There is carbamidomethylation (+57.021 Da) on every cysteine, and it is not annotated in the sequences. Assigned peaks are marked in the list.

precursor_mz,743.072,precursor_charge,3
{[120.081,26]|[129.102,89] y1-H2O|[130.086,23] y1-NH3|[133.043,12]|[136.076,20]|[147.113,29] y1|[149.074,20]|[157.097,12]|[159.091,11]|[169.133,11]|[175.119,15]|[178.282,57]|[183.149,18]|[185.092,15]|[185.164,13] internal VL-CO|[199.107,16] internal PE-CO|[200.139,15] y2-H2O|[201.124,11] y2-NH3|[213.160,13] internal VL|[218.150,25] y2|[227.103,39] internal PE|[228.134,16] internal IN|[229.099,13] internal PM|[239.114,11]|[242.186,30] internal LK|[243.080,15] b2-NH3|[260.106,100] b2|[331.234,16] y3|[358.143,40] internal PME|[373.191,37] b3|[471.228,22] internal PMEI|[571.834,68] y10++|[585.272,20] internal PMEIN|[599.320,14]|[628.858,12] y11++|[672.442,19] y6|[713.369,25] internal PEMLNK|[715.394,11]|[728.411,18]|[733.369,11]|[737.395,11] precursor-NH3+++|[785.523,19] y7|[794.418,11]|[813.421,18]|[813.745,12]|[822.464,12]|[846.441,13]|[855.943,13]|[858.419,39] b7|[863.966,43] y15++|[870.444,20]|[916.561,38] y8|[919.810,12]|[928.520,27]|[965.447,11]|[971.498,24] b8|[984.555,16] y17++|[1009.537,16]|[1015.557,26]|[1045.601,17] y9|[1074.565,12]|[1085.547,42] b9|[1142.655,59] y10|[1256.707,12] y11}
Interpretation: MQLKPMEINPEMLNKVLAK [secure]
Molecular formula: C98H171N25O27S3 | Calculated monoisotopic mass: 2226.1938 Da | Residues whose order the peaks leave open: M1-Q2, P5-E7, N14-V16

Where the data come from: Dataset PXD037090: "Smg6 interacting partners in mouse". Species: Mus musculus. Conditions of this sample: material: chromatoid body from testis; genotype: control (Smg6 floxed, Ngn3-Cre negative); extract: DDX4 immunoprecipitation (chromatoid body isolation). The protease used was trypsin. Acquisition details: instrument LTQ Orbitrap Elite, fragmentation HCD.